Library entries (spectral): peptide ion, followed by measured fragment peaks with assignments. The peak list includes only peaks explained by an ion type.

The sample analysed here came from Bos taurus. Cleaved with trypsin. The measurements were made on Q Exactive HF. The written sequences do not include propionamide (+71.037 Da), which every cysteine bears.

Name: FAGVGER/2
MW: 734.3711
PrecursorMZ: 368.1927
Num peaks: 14
72.081 42 Imm-V
102.055 3 Imm-E
120.081 100 Imm-F
158.093 2 y1-NH3
175.118 8 y1
187.071 1 int. GE
191.118 43 a2
219.113 15 b2
276.131 4 b3
344.156 4 y3-NH3
361.183 12 y3
500.246 2 y5-NH3
517.272 58 y5
588.310 22 y6
Certainty: highly likely